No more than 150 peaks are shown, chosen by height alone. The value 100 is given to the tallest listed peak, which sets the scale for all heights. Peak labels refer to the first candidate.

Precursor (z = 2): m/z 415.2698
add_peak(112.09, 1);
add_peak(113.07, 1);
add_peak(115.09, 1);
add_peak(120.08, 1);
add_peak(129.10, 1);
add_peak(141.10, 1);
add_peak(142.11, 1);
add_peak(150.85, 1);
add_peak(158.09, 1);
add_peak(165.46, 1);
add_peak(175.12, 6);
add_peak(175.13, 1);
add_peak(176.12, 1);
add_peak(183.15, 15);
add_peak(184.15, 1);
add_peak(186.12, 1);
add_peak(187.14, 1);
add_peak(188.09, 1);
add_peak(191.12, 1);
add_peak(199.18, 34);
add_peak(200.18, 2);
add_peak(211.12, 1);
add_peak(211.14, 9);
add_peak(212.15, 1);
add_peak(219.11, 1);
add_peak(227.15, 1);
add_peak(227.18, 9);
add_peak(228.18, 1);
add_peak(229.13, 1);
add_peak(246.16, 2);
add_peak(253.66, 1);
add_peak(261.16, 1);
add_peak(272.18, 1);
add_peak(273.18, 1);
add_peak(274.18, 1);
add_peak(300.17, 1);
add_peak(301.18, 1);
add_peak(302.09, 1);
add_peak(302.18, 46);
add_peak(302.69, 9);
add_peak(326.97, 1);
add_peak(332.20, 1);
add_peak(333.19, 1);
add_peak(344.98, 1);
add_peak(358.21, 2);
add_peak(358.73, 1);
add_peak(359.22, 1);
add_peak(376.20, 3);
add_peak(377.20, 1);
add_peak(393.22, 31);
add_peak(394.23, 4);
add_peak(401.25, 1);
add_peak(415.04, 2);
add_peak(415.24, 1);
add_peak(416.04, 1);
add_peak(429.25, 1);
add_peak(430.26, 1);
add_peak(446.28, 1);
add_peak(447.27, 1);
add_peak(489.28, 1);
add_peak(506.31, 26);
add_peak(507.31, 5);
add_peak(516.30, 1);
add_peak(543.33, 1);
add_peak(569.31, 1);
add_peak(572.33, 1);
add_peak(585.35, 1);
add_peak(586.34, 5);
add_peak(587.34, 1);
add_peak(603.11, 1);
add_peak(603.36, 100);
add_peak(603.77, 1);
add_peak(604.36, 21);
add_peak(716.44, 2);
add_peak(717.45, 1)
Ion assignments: 175.12 = y1 +R, 246.16 = y2 +A, 393.22 = y3 +F, 506.31 = y4 +L, 253.66 = y4++, 603.36 = y5 +P, 302.18 = y5++, 716.44 = y6 +L, 358.73 = y6++, 227.18 = b2 +IL, 158.09 = y1-NH3, 229.13 = y2-NH3, 376.20 = y3-NH3, 489.28 = y4-NH3, 586.34 = y5-NH3, 199.18 = a2, 183.15 = LP-CO internal, 191.12 = FA-CO internal, 211.14 = LP internal, 219.11 = FA internal, 261.16 = LF internal, 332.20 = LFA internal, 358.21 = PLF internal, 429.25 = PLFA internal, 112.09 = Imm-R-NH3, 120.08 = Imm-F, 176.12 = y1 isotope, 184.15 = LP-CO internal isotope, 200.18 = a2 isotope, 212.15 = LP internal isotope, 228.18 = b2 isotope, 302.69 = y5++ isotope, 359.22 = PLF internal isotope, 377.20 = y3-NH3 isotope, 394.23 = y3 isotope, 430.26 = PLFA internal isotope, 507.31 = y4 isotope, 587.34 = y5-NH3 isotope, 604.36 = y5 isotope, 717.45 = y6 isotope
Likeliest peptide: ILPLFAR
Estimated probability: 99%
Modified residues: none
Molecular formula: C41H68N10O8
Theoretical neutral mass: 828.5222 Da
Error: +3.5 ppm
Matched intensity: 95%
Protein match: RNA helicase (Amuc_0808, B2UQA6)
Organism: Akkermansia muciniphila
Neutral mass: 828.525 Da
Order not fixed by the main ion series: none

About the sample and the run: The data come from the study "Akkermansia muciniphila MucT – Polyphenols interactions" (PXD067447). The material is from Akkermansia muciniphila ATCC BAA-835. The protease used was trypsin. The measurements used Orbitrap Exploris 480 as the mass spectrometer and HCD for fragmentation.